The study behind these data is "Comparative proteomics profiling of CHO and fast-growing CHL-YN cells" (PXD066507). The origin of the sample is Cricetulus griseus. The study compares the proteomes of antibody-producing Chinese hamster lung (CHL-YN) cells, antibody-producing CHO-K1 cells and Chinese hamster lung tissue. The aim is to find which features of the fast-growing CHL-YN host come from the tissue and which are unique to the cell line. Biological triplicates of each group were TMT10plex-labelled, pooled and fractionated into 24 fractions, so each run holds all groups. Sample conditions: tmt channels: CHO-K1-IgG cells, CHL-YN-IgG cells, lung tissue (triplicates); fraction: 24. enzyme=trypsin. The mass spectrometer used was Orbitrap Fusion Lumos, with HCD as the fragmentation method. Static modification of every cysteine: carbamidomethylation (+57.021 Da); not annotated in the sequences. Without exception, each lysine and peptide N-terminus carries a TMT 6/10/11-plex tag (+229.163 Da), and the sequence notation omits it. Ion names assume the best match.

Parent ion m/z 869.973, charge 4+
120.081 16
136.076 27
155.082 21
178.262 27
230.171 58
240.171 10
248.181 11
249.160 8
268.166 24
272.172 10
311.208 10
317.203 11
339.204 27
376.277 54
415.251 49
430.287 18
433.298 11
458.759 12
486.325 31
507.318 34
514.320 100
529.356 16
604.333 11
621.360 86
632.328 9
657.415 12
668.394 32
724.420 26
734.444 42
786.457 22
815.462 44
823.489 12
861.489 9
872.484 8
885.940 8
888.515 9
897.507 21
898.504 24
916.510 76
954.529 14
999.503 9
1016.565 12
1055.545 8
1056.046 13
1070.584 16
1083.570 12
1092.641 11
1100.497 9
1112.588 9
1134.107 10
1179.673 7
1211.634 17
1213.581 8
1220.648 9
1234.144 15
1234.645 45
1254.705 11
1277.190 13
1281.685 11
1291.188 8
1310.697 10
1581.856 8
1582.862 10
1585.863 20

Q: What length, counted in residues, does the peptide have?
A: Its length is 28 residues.

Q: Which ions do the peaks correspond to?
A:
120.081 imm. F
136.076 imm. Y
155.082 internal PG
230.171 intact tag
268.166 internal PGL
339.204 internal PGLA
376.277 y1
415.251 b2
486.325 a3
507.318 y2
514.320 b3
604.333 y3-NH3
621.360 y3
668.394 b5
734.444 y4
815.462 b6
888.515 a7
897.507 y5
898.504 b7-H2O
916.510 b7
1055.545 y16++
1056.046 y16++ isotope
1070.584 b9
1234.144 b22++
1254.705 b11
1281.685 b23-H2O++

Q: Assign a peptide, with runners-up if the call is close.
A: GQVPGFTPGLAILQVGDRDDSNLYINMK (firm, 99%)